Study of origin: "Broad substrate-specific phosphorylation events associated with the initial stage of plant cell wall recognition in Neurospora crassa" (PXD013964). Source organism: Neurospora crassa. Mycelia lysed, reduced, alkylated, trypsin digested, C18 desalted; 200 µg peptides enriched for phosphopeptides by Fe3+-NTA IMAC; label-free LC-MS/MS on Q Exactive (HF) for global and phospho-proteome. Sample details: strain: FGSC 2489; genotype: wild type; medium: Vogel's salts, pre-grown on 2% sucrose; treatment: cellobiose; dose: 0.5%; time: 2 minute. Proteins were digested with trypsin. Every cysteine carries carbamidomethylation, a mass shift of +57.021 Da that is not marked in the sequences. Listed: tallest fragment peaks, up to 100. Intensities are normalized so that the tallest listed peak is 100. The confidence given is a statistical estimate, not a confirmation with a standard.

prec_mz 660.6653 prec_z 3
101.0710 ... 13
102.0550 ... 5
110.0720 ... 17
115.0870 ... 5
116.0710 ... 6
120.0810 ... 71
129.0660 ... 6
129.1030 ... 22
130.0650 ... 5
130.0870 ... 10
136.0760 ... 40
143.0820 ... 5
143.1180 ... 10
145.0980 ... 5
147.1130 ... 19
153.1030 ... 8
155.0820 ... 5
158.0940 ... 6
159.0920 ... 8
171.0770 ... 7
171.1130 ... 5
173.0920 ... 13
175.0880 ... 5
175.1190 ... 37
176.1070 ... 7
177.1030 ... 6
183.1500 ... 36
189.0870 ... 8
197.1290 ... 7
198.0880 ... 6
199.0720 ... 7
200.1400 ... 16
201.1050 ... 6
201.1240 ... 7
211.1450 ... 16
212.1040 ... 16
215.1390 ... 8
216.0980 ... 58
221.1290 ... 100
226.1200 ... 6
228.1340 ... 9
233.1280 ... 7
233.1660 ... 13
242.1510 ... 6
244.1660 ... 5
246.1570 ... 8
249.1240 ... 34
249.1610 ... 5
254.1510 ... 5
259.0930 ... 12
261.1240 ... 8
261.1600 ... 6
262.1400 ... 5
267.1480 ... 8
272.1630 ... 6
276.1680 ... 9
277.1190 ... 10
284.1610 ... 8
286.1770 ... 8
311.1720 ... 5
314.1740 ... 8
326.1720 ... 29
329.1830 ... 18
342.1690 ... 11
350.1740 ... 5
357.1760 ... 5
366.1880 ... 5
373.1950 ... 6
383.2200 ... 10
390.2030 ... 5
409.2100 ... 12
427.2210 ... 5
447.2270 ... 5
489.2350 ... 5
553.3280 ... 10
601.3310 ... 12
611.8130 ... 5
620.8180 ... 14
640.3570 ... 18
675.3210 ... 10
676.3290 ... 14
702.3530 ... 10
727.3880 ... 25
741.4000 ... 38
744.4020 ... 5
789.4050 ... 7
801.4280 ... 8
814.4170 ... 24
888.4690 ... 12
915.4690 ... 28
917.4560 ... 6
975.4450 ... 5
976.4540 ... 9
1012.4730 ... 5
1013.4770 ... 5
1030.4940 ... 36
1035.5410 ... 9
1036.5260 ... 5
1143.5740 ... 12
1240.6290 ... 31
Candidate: TFTNIYPLDTSSSGLHAR [confident]
Precursor mass error: -0.4 ppm
Explained intensity: 61%
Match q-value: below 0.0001
Protein: Glutathione synthetase (NCU06191, U9WGH7)
Residues: 412-429
Species: Neurospora crassa
Precursor neutral mass: 1978.974 Da
Order taken from the database: T1-F2, N4-I5, G14-L15
Interpreted peaks: y1 175.1190, y2 246.1570, y3 383.2200, y5 553.3280, y6 640.3570, y7 727.3880, y8 814.4170, y9 915.4690, y10 1030.4940, y11 1143.5740, y12 1240.6290, y12²⁺ 620.8180, y13²⁺ 702.3530, b2 249.1240, b3 350.1740, y1-NH3 158.0940, y3-NH3 366.1880, y10-H2O 1012.4730, y10-NH3 1013.4770, y12-H2O²⁺ 611.8130, a2 221.1290, int. GL-CO 143.1180, int. TS-H2O 171.0770, int. GL 171.1130, int. PL-CO 183.1500, int. TS 189.0870, int. TN-H2O 198.0880, int. NI-CO 200.1400, int. PL 211.1450, int. TN 216.0980, int. NI 228.1340, int. YP-CO 233.1280, int. YP 261.1240, int. TNI-H2O 311.1720, int. PLD 326.1720, int. TNI 329.1830, int. PLDT 427.2210, int. YPLD 489.2350, Imm-H 110.0720, Imm-F 120.0810, Imm-Y 136.0760